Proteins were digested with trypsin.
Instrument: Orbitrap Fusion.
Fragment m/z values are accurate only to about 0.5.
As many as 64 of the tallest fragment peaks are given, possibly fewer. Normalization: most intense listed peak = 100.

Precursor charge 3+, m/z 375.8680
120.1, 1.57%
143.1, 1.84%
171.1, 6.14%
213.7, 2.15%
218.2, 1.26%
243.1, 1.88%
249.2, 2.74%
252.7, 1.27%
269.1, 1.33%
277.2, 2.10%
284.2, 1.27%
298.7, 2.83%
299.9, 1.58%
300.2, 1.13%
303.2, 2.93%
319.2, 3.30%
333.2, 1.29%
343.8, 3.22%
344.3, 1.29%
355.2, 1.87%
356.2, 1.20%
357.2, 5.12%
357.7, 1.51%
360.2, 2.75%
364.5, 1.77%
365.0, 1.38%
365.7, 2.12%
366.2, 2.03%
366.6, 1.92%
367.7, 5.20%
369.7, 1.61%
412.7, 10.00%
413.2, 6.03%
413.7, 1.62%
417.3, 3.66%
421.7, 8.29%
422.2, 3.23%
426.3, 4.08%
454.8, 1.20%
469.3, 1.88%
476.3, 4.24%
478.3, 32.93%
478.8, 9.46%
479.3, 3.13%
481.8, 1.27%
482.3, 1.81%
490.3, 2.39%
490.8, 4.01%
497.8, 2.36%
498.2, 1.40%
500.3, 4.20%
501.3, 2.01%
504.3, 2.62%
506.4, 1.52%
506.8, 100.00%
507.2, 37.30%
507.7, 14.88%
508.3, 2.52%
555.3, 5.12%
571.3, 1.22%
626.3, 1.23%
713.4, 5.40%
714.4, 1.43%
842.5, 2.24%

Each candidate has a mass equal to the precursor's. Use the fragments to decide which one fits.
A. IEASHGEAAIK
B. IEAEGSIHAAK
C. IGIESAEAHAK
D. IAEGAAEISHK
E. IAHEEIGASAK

IGIESAEAHAK, candidate C.

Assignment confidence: 99%
What each peak is:
mz,ion
426.3,y4
213.7,y4 2+
555.3,y5
713.4,y7
357.2,y7 2+
842.5,y8
421.7,y8 2+
478.3,y9 2+
506.8,y10 2+
171.1,b2
500.3,b5
490.3,b10 2+
412.7,y8-H2O 2+
277.2,b6-H2O 2+
714.4,y7 isotope